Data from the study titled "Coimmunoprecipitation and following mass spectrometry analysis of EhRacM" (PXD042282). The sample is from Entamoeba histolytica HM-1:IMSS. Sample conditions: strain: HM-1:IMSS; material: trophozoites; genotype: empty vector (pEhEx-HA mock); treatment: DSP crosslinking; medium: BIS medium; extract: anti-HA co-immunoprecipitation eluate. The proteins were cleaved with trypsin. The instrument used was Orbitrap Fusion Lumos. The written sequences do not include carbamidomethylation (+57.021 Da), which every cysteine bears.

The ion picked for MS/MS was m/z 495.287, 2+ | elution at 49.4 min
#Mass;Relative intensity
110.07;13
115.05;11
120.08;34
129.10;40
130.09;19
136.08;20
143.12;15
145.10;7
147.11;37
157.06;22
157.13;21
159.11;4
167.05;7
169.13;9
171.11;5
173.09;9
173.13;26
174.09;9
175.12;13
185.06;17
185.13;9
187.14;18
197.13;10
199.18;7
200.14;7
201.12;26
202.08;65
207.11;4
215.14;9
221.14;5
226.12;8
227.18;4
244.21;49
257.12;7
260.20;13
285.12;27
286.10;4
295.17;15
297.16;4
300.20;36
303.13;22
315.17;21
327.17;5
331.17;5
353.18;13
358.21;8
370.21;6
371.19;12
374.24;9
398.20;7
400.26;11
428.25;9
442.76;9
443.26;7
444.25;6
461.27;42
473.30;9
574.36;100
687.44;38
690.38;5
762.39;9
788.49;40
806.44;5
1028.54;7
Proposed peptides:
1. SNTILSNIK, probability 0.99
Molecular formula: C42H76N12O15; Calculated monoisotopic mass: 988.5553 Da; Intensity explained: 60%; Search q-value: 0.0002; Observed mass: 988.559 Da
Peak identities:
* 147.11 = y1
* 260.20 = y2
* 374.24 = y3
* 461.27 = y4
* 574.36 = y5
* 687.44 = y6
* 788.49 = y7
* 202.08 = b2
* 303.13 = b3
* 129.10 = y1-18
* 130.09 = y1-17
* 443.26 = y4-18
* 444.25 = y4-17
* 442.76 = y8-18^2
* 185.06 = b2-17
* 285.12 = b3-18
* 286.10 = b3-17
* 398.20 = b4-18
* 174.09 = a2
* 173.13 = internal LS-28
* 187.14 = internal TI-28
* 197.13 = internal TI-18
* 199.18 = internal IL-28
* 201.12 = internal LS
* 215.14 = internal TI
* 227.18 = internal IL
* 297.16 = internal LSN-18
* 315.17 = internal LSN
* 428.25 = internal ILSN